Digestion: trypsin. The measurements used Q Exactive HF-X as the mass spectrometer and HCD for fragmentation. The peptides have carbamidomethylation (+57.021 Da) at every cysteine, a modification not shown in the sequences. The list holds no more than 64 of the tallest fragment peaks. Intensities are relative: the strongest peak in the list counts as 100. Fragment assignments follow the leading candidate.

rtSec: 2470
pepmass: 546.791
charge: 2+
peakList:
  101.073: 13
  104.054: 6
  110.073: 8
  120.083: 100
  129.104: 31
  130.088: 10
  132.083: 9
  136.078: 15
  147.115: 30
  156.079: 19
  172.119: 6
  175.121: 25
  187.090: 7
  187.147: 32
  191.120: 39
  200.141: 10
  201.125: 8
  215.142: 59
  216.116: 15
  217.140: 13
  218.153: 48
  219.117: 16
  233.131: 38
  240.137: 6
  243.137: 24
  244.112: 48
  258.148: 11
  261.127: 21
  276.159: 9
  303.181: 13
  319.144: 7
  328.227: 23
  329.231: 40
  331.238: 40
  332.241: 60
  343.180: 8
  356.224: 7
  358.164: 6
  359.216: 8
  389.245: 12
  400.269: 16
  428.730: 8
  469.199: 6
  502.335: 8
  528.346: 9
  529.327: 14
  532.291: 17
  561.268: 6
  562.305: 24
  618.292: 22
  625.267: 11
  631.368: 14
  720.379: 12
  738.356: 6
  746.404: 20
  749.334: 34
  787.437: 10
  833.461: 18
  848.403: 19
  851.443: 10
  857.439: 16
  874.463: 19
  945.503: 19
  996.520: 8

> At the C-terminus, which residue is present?
Lysine, i.e. K.

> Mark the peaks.
y1 +K = 147.115 | y2 +E = 276.159 | y3 +L = 389.245 | y4 +L = 502.335 | y6 +DE = 746.404 | y7 +Q = 874.463 | y8 +A = 945.503 | b2 +FA = 219.117 | y1-H2O = 129.104 | y1-NH3 = 130.088 | y2-H2O = 258.148 | y7-NH3 = 857.439 | y7-H2O++ = 428.730 | a2 = 191.120 | int(ELL) = 356.224 | int(DEL) = 358.164 | Imm-Q = 101.073 | Imm-F = 120.083

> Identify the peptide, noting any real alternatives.
FAQDELLEK
Match confidence: firm
Probable second peptide in the scan: GWVMAEDAGR [z=2] - y1 = 175.121 | b2 = 244.112 | y3 = 303.181 | b3 = 343.180 | y6 = 618.292 | y7 = 749.334 | y8 = 848.403